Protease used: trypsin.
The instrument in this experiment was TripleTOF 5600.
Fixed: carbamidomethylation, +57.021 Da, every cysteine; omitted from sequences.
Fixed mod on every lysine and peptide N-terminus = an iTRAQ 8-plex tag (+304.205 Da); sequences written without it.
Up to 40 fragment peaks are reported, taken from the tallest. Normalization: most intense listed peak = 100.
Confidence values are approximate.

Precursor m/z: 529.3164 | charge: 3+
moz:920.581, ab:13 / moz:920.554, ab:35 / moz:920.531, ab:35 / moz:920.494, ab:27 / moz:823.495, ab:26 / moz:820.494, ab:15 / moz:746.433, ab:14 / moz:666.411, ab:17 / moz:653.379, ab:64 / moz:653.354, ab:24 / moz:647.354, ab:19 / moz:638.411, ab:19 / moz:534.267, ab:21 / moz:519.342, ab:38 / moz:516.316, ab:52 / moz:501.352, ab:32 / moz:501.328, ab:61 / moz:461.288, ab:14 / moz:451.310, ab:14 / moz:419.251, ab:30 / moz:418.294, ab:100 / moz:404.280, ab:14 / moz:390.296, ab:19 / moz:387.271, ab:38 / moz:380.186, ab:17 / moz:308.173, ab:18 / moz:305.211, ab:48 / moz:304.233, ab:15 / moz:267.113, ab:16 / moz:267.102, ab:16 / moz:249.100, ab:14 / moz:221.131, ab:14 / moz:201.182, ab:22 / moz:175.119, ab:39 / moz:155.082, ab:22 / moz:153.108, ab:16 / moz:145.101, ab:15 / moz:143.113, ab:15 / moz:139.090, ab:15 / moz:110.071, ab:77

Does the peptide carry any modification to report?
No modification to report.

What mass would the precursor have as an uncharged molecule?
1584.927 Da, obtained as 3 × (m/z − 1.00728).

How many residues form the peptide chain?
A total of 11 residues.

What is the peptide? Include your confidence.
ITFPGLHELVR
Certainty: high

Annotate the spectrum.
418.294 -> b1, 110.071 -> H immonium, 653.379 -> y5, 501.328 -> b2-H2O, 516.316 -> y4, 305.211 -> intact tag, 175.119 -> y1, 387.271 -> y3, 519.342 -> b2, 920.531 -> y8, 823.495 -> y7, 155.082 -> int(PG), 534.267 -> int(PGLHE), 638.411 -> a3, 390.296 -> a1, 647.354 -> int(PGLHEL), 308.173 -> int(GLH), 666.411 -> b3, 820.494 -> b5